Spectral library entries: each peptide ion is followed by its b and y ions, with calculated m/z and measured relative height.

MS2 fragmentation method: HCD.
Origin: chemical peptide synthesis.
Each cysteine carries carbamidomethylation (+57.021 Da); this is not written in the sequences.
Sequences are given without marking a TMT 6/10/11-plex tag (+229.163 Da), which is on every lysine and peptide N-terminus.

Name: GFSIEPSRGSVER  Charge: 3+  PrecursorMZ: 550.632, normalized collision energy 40
175.119 : 94 (y1) / 202.119 : 3 (y3++) / 287.192 : 12 (b1) / 304.162 : 4 (y2) / 352.196 : 3 (y6++) / 395.712 : 2 (y7++) / 403.230 : 3 (y3) / 434.260 : 25 (b2) / 444.238 : 87 (y8++) / 490.262 : 6 (y4)
508.760 : 3 (y9++) / 521.292 : 100 (b3) / 547.283 : 36 (y5) / 552.306 : 4 (b8++) / 565.302 : 4 (y10++) / 580.817 : 1 (b9++) / 608.818 : 7 (y11++) / 624.333 : 10 (b10++) / 634.376 : 48 (b4) / 673.867 : 7 (b11++)
682.352 : 5 (y12++) / 738.388 : 19 (b12++) / 763.419 : 48 (b5) / 887.469 : 4 (y8) / 947.504 : 2 (b7) / 1016.512 : 1 (y9)

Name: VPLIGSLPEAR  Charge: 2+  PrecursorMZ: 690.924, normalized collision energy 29
175.119 : 5 (y1) / 246.156 : 25 (y2) / 329.239 : 91 (b1) / 426.291 : 1 (b2) / 472.251 : 4 (y4) / 526.809 : 7 (y10++) / 539.375 : 3 (b3) / 652.460 : 6 (b4) / 672.367 : 1 (y6) / 709.481 : 1 (b5)
729.389 : 9 (y7) / 796.513 : 2 (b6) / 842.473 : 5 (y8) / 909.597 : 8 (b7) / 955.557 : 2 (y9) / 1052.610 : 100 (y10) / 1135.692 : 13 (b9) / 1206.729 : 2 (b10)

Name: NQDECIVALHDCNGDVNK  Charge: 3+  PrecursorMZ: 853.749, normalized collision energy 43
344.213 : 19 (b1) / 376.276 : 35 (y1) / 472.272 : 16 (b2) / 490.319 : 35 (y2) / 587.299 : 61 (b3) / 589.387 : 36 (y3) / 644.301 : 5 (y9++) / 704.414 : 6 (y4) / 716.341 : 50 (b4) / 736.362 : 1 (y11++)
761.435 : 14 (y5) / 762.869 : 2 (b11++) / 875.478 : 8 (y6) / 876.372 : 100 (b5) / 989.456 : 55 (b6) / 1035.509 : 12 (y7) / 1088.524 : 36 (b7) / 1150.536 : 15 (y8) / 1159.562 : 27 (b8) / 1272.646 : 5 (b9)
1287.595 : 6 (y9)

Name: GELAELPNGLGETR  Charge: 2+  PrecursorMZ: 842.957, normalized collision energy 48
175.119 : 51 (y1) / 276.167 : 50 (y2) / 287.192 : 39 (b1) / 405.209 : 2 (y3) / 416.234 : 100 (b2) / 462.231 : 4 (y4) / 529.318 : 52 (b3) / 575.315 : 3 (y5) / 600.355 : 46 (b4) / 632.336 : 4 (y6)
729.398 : 44 (b5) / 746.379 : 1 (y7) / 842.482 : 8 (b6) / 956.516 : 3 (y9)

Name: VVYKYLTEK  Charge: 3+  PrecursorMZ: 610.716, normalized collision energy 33
329.239 : 60 (b1) / 376.276 : 40 (y1) / 428.307 : 40 (b2) / 474.818 : 40 (b4++) / 505.318 : 20 (y2) / 556.349 : 40 (b5++) / 606.366 : 60 (y3) / 612.891 : 80 (b6++) / 620.389 : 40 (y6++) / 663.415 : 20 (b7++)
701.921 : 60 (y7++) / 719.450 : 20 (y4) / 727.937 : 20 (b8++) / 751.455 : 100 (y8++) / 882.513 : 20 (y5)

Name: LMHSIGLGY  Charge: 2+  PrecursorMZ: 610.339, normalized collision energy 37
182.081 : 9 (y1) / 239.103 : 15 (y2) / 343.254 : 12 (b1) / 349.696 : 100 (b4++) / 352.187 : 2 (y3) / 406.239 : 6 (b5++) / 434.749 : 65 (b6++) / 474.295 : 34 (b2) / 491.291 : 2 (b7++) / 519.802 : 2 (b8++)
611.354 : 16 (b3) / 698.386 : 18 (b4) / 811.470 : 3 (b5) / 868.491 : 8 (b6)

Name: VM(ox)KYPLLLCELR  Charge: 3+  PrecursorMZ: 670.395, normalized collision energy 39
175.119 : 59 (y1) / 288.203 : 100 (y2) / 329.239 : 33 (b1) / 417.270 : 8 (b3++) / 476.274 : 2 (b2) / 498.801 : 21 (b4++) / 507.294 : 1 (y8++) / 547.328 : 3 (b5++) / 577.276 : 8 (y4) / 603.870 : 23 (b6++)
660.412 : 24 (b7++) / 690.360 : 12 (y5) / 716.954 : 10 (b8++) / 767.455 : 10 (y10++) / 796.969 : 4 (b9++) / 803.444 : 12 (y6) / 840.973 : 3 (y11++) / 861.490 : 7 (b10++) / 916.528 : 5 (y7) / 918.032 : 2 (b11++)
996.595 : 2 (b4) / 1013.581 : 30 (y8) / 1176.645 : 7 (y9)

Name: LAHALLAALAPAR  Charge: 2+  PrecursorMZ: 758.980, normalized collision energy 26
175.119 : 26 (y1) / 343.209 : 24 (y3) / 343.254 : 100 (b1) / 414.291 : 77 (b2) / 495.819 : 26 (b8++) / 527.330 : 11 (y5) / 551.350 : 42 (b3) / 552.361 : 28 (b9++) / 587.879 : 21 (b10++) / 598.367 : 18 (y6)
622.387 : 42 (b4) / 636.406 : 17 (b11++) / 735.471 : 31 (b5) / 782.488 : 20 (y8) / 848.556 : 26 (b6) / 895.572 : 33 (y9) / 919.593 : 25 (b7) / 966.609 : 27 (y10) / 990.630 : 16 (b8) / 1103.668 : 54 (y11)
1174.705 : 70 (y12)

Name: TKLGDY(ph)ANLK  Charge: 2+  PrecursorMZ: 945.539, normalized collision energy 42
331.218 : 27 (b1) / 376.276 : 100 (y1) / 487.308 : 15 (b5++) / 489.360 : 29 (y2) / 603.403 : 16 (y3) / 608.823 : 2 (b6++) / 674.440 : 10 (y4) / 688.476 : 42 (b2) / 701.363 : 5 (b8++) / 780.434 : 2 (y9++)
801.560 : 15 (b3) / 858.581 : 6 (b4) / 917.469 : 10 (y5) / 973.608 : 42 (b5) / 1032.496 : 2 (y6) / 1089.518 : 7 (y7) / 1202.602 : 3 (y8) / 1216.638 : 2 (b6) / 1287.675 : 1 (b7) / 1401.718 : 2 (b8)

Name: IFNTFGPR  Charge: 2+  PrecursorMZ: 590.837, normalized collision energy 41
175.119 : 45 (y1) / 272.172 : 18 (y2) / 329.193 : 24 (y3) / 343.254 : 86 (b1) / 476.262 : 24 (y4) / 490.323 : 51 (b2) / 604.366 : 100 (b3) / 691.352 : 19 (y6) / 705.413 : 82 (b4) / 838.421 : 65 (y7)
852.482 : 21 (b5) / 909.503 : 27 (b6)

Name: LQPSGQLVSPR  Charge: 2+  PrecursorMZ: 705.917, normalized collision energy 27
175.119 : 6 (y1) / 272.172 : 13 (y2) / 343.254 : 67 (b1) / 359.204 : 12 (y3) / 458.272 : 5 (y4) / 471.313 : 100 (b2) / 534.793 : 2 (y10++) / 571.356 : 3 (y5) / 655.398 : 3 (b4) / 712.419 : 3 (b5)
756.436 : 5 (y7) / 840.478 : 8 (b6) / 843.468 : 3 (y8) / 940.521 : 65 (y9) / 953.562 : 8 (b7) / 1052.630 : 14 (b8) / 1068.580 : 31 (y10) / 1139.662 : 11 (b9)

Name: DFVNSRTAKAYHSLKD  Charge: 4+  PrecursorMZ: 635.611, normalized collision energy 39
345.197 : 58 (b1) / 414.742 : 23 (y5++) / 474.759 : 18 (b6++) / 491.303 : 47 (y2) / 492.266 : 32 (b2) / 516.968 : 10 (b10+++) / 571.323 : 13 (b11+++) / 591.334 : 27 (b3) / 604.387 : 40 (y3) / 617.009 : 56 (b12+++)
646.020 : 24 (b13+++) / 683.393 : 6 (y14+++) / 683.714 : 8 (b14+++) / 691.419 : 100 (y4) / 705.377 : 26 (b4) / 710.422 : 6 (y8++) / 732.416 : 37 (y15+++) / 739.430 : 13 (b9++) / 745.940 : 13 (y9++) / 774.949 : 10 (b10++)
792.409 : 6 (b5) / 828.478 : 29 (y5) / 856.480 : 8 (b11++) / 991.541 : 6 (y6) / 1062.578 : 6 (y7) / 1120.595 : 6 (b8)

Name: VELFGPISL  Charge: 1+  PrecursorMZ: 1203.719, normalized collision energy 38
219.134 : 1 (y2) / 329.239 : 27 (b1) / 429.271 : 1 (y4) / 458.281 : 100 (b2) / 571.365 : 40 (b3) / 718.434 : 14 (b4) / 775.455 : 12 (b5) / 872.508 : 1 (b6) / 985.592 : 1 (b7)

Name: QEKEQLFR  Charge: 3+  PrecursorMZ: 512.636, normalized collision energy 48
120.081 : 73 (imm(F)) / 175.119 : 100 (y1) / 322.187 : 15 (y2) / 358.229 : 33 (b1) / 422.768 : 28 (b3++) / 435.271 : 9 (y3) / 487.290 : 62 (b4++) / 525.319 : 4 (y6++) / 551.319 : 22 (b5++) / 563.330 : 17 (y4)
589.840 : 3 (y7++) / 607.861 : 2 (b6++) / 692.373 : 8 (y5)